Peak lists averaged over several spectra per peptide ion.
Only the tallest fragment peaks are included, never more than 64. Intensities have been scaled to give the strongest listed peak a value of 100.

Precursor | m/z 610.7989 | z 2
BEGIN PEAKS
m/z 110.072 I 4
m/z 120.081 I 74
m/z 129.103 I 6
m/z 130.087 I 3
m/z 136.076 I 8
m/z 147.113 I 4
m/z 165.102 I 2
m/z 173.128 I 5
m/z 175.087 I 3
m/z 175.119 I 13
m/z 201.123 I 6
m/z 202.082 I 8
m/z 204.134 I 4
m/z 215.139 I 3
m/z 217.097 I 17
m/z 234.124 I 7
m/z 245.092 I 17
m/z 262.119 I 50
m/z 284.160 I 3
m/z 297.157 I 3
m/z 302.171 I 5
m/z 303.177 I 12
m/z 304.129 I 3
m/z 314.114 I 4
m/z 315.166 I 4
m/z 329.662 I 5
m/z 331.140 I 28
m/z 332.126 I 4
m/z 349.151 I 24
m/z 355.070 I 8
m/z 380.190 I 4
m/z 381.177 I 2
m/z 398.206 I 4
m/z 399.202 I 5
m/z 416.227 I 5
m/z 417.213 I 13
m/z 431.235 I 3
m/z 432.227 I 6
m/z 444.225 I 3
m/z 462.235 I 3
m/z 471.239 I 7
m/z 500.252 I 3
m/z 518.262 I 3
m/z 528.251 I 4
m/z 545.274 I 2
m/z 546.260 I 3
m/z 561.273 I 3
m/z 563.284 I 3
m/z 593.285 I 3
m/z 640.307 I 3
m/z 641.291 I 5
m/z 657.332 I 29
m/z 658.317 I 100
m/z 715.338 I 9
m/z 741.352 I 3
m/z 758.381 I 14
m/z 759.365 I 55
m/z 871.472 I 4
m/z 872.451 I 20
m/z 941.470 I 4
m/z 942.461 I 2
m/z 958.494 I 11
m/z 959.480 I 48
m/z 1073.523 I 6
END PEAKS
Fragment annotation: 175.119 -> y1+, 303.177 -> y2+, 658.317 -> y5+, 329.662 -> y5++, 759.365 -> y6+, 380.190 -> y6++, 872.451 -> y7+, 959.480 -> y8+, 1073.523 -> y9+, 262.119 -> b2+, 349.151 -> b3+, 462.235 -> b4+, 563.284 -> b5+, 640.307 -> y5-H2O+, 641.291 -> y5-NH3+, 741.352 -> y6-H2O+, 941.470 -> y8-H2O+, 942.461 -> y8-NH3+, 471.239 -> y8-H2O++, 245.092 -> b2-NH3+, 331.140 -> b3-H2O+, 332.126 -> b3-NH3+, 444.225 -> b4-H2O+, 545.274 -> b5-H2O+, 546.260 -> b5-NH3+, 234.124 -> a2+, 173.128 -> SL-CO internal, 201.123 -> SL internal, 202.082 -> NS internal, 215.139 -> LT internal, 284.160 -> SLT-H2O internal, 297.157 -> NSL-H2O internal, 302.171 -> SLT internal, 315.166 -> NSL internal, 120.081 -> immonium F
Call: FNSLTPEQ[+0.9840]QR - 90%; alternatively FNSLTPEQQ[+0.9840]R - 5%
Localization is not certain.
Calculated monoisotopic mass: 1219.5833 Da; Intensity explained: 74%; From protein: Autonomous glycyl radical cofactor (grcA, P68066)

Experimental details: Sample from Escherichia coli. Peptide fragmentation: HCD.